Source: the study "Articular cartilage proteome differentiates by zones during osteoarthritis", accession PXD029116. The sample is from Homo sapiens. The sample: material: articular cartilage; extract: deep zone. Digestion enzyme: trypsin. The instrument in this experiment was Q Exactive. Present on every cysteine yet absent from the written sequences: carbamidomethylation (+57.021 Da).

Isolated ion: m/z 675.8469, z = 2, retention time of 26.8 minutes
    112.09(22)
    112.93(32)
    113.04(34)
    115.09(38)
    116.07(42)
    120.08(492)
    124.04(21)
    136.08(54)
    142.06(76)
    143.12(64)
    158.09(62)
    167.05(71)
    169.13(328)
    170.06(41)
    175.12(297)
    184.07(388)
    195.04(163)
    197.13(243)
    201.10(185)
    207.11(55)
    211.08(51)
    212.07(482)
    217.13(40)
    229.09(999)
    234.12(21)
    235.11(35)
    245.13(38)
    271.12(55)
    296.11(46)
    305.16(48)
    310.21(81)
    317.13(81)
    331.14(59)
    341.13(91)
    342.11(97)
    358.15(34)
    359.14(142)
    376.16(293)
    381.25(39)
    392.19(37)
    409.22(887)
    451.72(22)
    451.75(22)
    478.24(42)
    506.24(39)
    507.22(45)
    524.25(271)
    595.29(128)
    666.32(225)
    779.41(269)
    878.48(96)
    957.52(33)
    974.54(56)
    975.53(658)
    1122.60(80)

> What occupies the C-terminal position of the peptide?
Arginine (R)

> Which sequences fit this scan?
{"NNFPVLAAN(deam)SFR": 0.99}

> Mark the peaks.
  112.09 immonium R-NH3
  120.08 immonium F
  158.09 y1-NH3
  169.13 PV-CO internal
  175.12 y1
  197.13 PV internal
  201.10 a2
  207.11 SF-CO internal
  211.08 b2-H2O
  212.07 b2-NH3
  217.13 FP-CO internal
  229.09 b2
  235.11 SF internal
  245.13 FP internal
  305.16 y2-NH3
  310.21 PVL internal
  358.15 b3-H2O
  359.14 b3-NH3
  376.16 b3
  381.25 PVLA internal
  392.19 y3-NH3
  409.22 y3
  506.24 y4-H2O
  507.22 y4-NH3
  524.25 y4
  595.29 y5
  666.32 y6
  779.41 y7
  878.48 y8
  957.52 y9-H2O
  975.53 y9
  1122.60 y10